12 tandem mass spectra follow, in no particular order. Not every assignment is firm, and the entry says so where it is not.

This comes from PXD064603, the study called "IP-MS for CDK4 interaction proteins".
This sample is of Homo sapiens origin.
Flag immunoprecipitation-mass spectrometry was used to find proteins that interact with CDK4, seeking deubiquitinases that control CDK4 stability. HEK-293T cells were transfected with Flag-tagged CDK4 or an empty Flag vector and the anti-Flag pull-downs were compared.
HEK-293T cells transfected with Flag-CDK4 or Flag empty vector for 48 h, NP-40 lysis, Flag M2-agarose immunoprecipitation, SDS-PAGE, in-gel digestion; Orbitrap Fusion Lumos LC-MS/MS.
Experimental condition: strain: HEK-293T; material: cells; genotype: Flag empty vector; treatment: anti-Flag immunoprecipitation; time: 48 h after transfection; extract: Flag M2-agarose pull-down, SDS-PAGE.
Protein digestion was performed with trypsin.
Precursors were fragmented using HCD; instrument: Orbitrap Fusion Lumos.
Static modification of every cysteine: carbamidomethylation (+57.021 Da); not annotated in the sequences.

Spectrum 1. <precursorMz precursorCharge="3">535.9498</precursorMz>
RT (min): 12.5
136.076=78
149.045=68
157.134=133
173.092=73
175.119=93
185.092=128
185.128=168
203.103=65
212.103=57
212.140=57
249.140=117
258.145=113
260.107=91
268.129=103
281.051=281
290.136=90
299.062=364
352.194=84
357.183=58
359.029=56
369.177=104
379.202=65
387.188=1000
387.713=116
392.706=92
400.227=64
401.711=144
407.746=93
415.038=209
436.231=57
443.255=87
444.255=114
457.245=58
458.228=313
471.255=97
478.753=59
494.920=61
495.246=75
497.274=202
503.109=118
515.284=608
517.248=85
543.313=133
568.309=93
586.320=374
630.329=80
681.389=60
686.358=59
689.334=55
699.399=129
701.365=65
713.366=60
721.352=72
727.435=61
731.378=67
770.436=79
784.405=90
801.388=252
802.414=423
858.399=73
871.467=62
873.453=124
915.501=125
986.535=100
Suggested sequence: no reliable match

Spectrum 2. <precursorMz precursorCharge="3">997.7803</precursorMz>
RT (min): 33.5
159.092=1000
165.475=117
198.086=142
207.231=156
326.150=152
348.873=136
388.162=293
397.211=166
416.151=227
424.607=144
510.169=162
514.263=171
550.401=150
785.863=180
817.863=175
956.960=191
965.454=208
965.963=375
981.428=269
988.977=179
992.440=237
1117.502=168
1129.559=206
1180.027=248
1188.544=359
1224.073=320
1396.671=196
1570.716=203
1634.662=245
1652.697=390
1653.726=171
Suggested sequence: no reliable match

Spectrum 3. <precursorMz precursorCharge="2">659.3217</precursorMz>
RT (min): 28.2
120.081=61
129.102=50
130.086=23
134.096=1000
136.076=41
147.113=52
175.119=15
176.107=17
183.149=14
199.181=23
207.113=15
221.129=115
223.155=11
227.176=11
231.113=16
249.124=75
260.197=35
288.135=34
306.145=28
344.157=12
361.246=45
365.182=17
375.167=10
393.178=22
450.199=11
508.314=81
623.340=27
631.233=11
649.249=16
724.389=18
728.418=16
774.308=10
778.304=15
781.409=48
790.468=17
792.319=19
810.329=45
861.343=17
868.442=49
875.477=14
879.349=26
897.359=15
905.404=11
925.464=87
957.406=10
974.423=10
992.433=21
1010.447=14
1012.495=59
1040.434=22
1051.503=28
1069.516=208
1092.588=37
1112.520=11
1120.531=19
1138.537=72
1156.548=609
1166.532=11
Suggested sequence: unidentified

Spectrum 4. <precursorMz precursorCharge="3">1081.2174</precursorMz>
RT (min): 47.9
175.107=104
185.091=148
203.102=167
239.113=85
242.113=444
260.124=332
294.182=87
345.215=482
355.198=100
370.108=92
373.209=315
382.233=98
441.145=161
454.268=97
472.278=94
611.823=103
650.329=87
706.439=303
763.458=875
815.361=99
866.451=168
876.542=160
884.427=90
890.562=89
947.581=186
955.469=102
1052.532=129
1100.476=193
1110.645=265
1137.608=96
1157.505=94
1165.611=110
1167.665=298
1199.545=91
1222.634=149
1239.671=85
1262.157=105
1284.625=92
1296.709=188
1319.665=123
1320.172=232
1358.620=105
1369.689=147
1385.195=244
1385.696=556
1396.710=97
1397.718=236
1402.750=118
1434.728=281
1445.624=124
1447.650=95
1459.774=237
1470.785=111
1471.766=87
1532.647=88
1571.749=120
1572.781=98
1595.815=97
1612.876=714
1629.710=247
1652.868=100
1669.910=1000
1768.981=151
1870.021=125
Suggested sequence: none found

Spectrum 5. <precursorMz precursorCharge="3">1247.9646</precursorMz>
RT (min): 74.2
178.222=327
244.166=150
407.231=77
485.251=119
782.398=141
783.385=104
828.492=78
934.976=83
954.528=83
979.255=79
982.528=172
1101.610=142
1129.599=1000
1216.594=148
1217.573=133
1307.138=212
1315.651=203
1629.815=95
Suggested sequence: no reliable match

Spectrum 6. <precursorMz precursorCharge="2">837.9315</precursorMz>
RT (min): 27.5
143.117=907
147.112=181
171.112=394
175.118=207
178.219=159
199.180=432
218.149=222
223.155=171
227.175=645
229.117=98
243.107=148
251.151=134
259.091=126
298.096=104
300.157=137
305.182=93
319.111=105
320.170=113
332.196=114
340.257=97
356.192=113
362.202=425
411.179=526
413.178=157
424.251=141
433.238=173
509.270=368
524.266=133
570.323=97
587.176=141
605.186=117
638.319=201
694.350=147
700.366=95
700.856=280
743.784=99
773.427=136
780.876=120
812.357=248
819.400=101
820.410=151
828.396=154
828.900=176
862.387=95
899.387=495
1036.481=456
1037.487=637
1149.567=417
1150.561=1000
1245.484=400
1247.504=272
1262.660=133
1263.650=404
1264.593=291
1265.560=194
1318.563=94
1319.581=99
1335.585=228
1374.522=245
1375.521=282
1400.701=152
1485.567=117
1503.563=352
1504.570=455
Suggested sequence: no peptide assigned

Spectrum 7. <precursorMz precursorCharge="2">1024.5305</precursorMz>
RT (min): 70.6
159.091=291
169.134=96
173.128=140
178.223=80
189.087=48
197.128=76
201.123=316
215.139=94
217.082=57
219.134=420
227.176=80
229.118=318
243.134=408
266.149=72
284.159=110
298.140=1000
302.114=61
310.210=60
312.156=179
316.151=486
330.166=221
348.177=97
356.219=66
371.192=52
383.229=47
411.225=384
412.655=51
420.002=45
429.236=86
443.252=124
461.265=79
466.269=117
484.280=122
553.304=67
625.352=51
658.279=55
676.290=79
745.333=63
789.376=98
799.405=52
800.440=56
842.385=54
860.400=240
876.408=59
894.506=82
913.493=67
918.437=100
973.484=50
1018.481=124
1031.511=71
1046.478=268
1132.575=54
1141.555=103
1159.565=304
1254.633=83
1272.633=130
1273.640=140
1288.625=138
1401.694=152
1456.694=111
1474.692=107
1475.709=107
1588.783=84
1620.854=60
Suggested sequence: DLSLPVSSLSSSDWILESI
Estimated confidence: secure, 99%
Alternatives: none close
Labelled peaks: 159.09 = imm. W; 169.13 = internal PV-CO; 189.09 = internal ES-CO; 197.13 = internal PV; 201.12 = a2; 215.14 = internal LE-CO; 217.08 = internal ES; 219.13 = y2; 227.18 = internal IL; 229.12 = b2; 243.13 = internal LE; 266.15 = internal PVS-H2O; 284.16 = internal PVS; 298.14 = b3-H2O; 302.11 = internal DW; 310.21 = internal LPV; 316.15 = b3; 330.17 = y3-H2O; 348.18 = y3; 356.22 = internal ILE; 371.19 = internal PVSS; 411.23 = b4-H2O; 429.24 = b4; 443.25 = y4-H2O; 461.27 = y4; 625.35 = b6; 799.41 = b8; 894.51 = b9-H2O; 1031.51 = y9-H2O; 1288.63 = b13; 1456.69 = b14-H2O; 1474.69 = b14

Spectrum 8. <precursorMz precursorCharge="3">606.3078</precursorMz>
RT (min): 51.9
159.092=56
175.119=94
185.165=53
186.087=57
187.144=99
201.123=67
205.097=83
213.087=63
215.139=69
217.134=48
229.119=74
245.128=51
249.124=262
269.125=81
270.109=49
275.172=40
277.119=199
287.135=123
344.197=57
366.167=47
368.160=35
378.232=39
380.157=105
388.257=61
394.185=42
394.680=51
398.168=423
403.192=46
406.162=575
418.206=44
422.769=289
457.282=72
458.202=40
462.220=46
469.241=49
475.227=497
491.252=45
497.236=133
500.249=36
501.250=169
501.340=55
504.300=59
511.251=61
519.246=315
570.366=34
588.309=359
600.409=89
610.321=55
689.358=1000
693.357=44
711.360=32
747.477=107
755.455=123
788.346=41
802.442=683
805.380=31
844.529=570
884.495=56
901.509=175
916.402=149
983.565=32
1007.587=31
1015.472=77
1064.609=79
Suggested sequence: no reliable match

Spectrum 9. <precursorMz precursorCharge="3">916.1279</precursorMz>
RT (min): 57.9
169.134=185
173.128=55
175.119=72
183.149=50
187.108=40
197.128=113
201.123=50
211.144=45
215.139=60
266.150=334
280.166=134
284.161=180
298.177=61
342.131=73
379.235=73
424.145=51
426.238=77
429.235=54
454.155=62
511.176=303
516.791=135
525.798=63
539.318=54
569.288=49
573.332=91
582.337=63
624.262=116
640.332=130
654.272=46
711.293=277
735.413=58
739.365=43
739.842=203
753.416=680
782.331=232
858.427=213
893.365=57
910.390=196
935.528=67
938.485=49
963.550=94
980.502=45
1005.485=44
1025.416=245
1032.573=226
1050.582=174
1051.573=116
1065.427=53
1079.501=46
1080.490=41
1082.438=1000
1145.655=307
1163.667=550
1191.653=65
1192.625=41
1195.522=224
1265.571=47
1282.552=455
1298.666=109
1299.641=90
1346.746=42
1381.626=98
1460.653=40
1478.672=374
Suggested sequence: not identified

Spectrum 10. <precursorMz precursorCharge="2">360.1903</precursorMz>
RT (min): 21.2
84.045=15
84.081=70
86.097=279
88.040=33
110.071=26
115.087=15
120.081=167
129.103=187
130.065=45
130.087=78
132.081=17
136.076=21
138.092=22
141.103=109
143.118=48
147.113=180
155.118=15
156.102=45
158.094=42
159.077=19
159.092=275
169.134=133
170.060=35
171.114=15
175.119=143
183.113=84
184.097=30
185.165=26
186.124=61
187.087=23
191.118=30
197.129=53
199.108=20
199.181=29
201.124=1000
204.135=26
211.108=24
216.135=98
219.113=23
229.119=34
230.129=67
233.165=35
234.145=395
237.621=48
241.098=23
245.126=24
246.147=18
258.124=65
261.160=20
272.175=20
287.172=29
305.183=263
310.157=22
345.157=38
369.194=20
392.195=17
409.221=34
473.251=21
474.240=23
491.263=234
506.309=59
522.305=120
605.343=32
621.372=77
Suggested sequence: unknown

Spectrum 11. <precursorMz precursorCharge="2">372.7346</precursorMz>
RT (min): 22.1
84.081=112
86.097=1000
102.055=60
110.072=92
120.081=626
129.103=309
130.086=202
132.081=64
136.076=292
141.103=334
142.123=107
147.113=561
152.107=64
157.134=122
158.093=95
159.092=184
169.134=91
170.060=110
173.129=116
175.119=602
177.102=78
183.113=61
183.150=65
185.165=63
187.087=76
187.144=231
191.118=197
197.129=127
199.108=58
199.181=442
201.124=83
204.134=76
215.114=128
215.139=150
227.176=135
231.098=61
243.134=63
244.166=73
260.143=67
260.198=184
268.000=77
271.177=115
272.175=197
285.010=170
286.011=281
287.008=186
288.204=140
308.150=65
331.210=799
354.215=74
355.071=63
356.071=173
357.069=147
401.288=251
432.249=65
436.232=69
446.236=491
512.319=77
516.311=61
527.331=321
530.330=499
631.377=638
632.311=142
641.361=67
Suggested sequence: KALLDGK
Estimated confidence: outside chance, 25%
Alternatives: ITLNVGK (outside chance, 5%); another sequence or form (favoured, 70%)
Labelled peaks, assuming the first: 84.08 = imm. K-NH3; 86.10 = imm. L/I; 129.10 = y1-H2O; 130.09 = y1-NH3; 147.11 = y1; 183.11 = b2-NH3; 204.13 = y2; 432.25 = y4

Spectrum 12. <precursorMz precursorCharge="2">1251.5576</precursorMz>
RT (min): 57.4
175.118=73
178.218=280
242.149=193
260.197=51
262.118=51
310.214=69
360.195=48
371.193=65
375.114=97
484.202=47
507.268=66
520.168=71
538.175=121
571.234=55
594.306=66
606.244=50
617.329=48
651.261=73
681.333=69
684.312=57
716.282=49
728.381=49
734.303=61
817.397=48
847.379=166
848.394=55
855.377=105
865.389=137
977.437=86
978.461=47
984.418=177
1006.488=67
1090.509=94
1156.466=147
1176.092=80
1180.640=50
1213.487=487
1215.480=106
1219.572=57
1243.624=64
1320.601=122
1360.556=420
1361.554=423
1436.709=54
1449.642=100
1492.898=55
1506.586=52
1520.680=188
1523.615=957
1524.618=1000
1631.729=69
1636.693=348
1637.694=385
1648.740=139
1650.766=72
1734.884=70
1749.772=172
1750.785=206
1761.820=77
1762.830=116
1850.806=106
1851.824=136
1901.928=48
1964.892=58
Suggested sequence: unknown